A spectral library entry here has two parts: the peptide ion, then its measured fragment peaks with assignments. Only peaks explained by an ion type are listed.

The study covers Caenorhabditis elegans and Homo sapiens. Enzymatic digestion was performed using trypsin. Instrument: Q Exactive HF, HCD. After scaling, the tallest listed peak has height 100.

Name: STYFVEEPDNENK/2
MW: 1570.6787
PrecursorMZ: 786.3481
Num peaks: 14
120.08 15 immonium F
129.10 12 y1-H2O
136.08 100 immonium Y
147.11 14 y1
261.16 12 y2
334.14 48 b3-H2O
352.15 23 b3
504.24 14 y4
699.30 12 y6-NH3
716.32 55 y6
845.37 13 y7
974.41 26 y8
1073.47 24 y9
1220.54 14 y10
Match confidence: 0.99

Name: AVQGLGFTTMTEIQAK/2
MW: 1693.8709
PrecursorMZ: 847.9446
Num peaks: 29
120.08 71 immonium F
129.10 45 y1-H2O
130.09 26 y1-NH3
143.12 100 a2
147.11 56 y1
171.11 70 b2
186.09 53 internal-QG
200.14 24 y2-H2O
201.12 26 y2-NH3
218.15 32 y2
228.13 37 internal-VQ
242.15 27 internal-IQ
282.15 27 b3-NH3
299.17 72 b3
328.20 28 y3-H2O
329.18 33 y3-NH3
339.17 40 b4-NH3
346.21 42 y3
356.19 78 b4
441.28 17 y4-H2O
459.29 43 y4
588.33 19 y5
689.39 36 y6
820.43 32 y7
921.48 28 y8
1022.51 46 y9
1169.58 23 y10
1226.61 65 y11
1396.71 26 y13
Match confidence: 0.99

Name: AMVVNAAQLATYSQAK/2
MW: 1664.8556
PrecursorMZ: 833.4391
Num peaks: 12
136.08 21 immonium Y
175.09 29 a2
203.09 100 b2
302.15 57 b3
433.24 28 y4
515.26 25 b5
596.31 18 y5
697.35 25 y6
768.39 29 y7
881.48 21 y8
1080.57 26 y10
1265.65 25 y12
Match confidence: 0.99

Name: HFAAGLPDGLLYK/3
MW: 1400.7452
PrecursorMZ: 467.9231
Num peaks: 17
110.07 84 immonium H
120.08 100 immonium F
129.10 63 y1-H2O
130.09 45 y1-NH3
136.08 62 immonium Y
147.11 65 y1
213.09 21 internal-PD
257.14 20 a2
270.11 26 internal-PDG
285.13 43 b2
310.18 26 y2
383.19 19 internal-GLPD
403.23 28 y7++
456.24 19 a5
484.23 48 b5
593.37 46 y5
708.39 18 y6
Match confidence: 0.99

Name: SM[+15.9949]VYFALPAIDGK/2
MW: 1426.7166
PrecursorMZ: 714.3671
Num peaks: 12
120.08 29 immonium F
129.10 38 y1-H2O
130.09 22 y1-NH3
136.08 46 immonium Y
147.11 39 y1
204.13 15 y2
235.07 100 b2
319.16 20 y3
334.14 41 b3
397.21 24 internal-PAID
600.34 72 y6
931.53 13 y9
Match confidence: 0.99

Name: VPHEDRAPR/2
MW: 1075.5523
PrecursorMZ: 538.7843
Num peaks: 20
84.05 23 immonium E-H2O
102.06 34 immonium E
110.07 63 immonium H
112.09 11 immonium R-NH3
169.13 14 a2
175.12 28 y1
197.13 10 b2
235.12 16 internal-PH
250.16 11 y4++
272.17 10 y2
343.21 12 y3
432.21 44 y7-NH3++
440.72 45 y7++
480.74 41 y8-NH3++
489.25 100 y8++
499.31 20 y4
529.78 18 parent-H2O++
530.27 20 parent-NH3++
578.26 10 b5
726.35 13 y6-NH3
Match confidence: 0.99